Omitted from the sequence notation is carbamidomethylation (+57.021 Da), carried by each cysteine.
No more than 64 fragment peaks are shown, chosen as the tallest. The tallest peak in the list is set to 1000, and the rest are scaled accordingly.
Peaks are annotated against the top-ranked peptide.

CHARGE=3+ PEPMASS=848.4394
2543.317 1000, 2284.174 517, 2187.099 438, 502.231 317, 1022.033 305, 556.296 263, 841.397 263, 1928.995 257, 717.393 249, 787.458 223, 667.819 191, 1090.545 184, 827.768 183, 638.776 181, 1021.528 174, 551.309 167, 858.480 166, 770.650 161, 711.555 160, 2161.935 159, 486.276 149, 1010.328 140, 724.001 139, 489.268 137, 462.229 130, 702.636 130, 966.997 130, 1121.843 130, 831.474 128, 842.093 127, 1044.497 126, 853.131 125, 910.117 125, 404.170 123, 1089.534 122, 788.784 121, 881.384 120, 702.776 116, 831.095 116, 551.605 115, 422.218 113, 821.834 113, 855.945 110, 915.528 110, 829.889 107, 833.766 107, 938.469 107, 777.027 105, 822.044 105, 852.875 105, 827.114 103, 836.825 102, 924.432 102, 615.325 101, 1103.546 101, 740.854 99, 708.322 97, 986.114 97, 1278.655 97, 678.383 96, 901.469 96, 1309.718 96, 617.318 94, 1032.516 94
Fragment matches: 787.46 y7+; 858.48 y8+; 667.82 y12++; 1929.00 y19+; 1021.53 y20++; 2284.17 y22+; 502.23 b4+; 615.33 b5+; 1022.03 y20++ M+1
Sequence: VCLELGGKAPAIVM[+15.9949]DDADLELAVK 90%
Mods: oxidation on M14 | Chemical formula: C110H187N27O37S2 | Theoretical neutral mass: 2542.3023 Da | Precursor mass error: -2.3 ppm | Share of listed intensity explained: 21% | Cleavages seen: 6 of 23 | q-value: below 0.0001 | Residues whose order the peaks leave open: V1-C2, L3-E4, G6-I12, V13-D16, D18-K24

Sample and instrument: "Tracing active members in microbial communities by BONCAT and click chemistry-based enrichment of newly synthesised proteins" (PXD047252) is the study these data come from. The study's record names Saccharomyces cerevisiae and Escherichia coli str. K-12 substr. W3110. The proteins were cleaved with trypsin. MS used: Bruker Daltonics timsTOF series.